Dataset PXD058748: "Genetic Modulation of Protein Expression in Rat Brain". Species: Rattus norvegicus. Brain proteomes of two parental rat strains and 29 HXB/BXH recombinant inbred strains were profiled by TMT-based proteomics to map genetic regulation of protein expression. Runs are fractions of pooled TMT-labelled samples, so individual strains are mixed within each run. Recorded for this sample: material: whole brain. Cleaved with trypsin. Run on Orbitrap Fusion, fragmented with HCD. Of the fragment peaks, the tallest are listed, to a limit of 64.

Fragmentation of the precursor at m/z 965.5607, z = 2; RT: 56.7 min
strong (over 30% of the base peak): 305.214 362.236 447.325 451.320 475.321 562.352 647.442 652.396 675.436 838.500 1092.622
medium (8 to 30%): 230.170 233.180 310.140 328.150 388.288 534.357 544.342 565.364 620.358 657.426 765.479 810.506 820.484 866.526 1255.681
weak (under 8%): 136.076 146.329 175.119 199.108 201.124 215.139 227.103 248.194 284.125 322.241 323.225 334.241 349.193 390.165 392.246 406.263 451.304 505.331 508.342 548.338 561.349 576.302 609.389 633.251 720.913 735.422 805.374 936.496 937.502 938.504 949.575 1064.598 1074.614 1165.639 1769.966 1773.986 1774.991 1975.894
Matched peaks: 136.076: imm(Y), 199.108: internal-PE-CO, 201.124: internal-IS, 215.139: internal-TL, 227.103: internal-PE, 305.214: whole tag, 310.140: internal-PET-H2O, 328.150: internal-PET, 334.241: a1, 362.236: b1, 390.165: internal-YPE, 447.325: a2, 451.320: y1, 475.321: b2, 534.357: a3, 544.342: b3-H2O, 548.338: y2-NH3, 562.352: b3, 565.364: y2, 647.442: a4, 652.396: y3, 657.426: b4-H2O, 675.436: b4, 765.479: y4, 810.506: a5, 820.484: b5-H2O, 838.500: b5, 866.526: y5, 1064.598: b7, 1074.614: y7-H2O, 1092.622: y7, 1165.639: b8, 1255.681: y8
Putative peptide: [TMTpro]-GISIYPETLSNK[TMTpro]
Reliability: confident, 99%
Formula: C75[13C]14H146N16[15N]4O26
Calculated mass: 1929.1068 Da
Precursor mass error: +0.0 ppm
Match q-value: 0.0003
Source protein: Synaptotagmin-11 (Syt11, O08835)
Residues: 61-72
Measured neutral mass: 1929.107 Da
Residues whose order the peaks leave open: P6-E7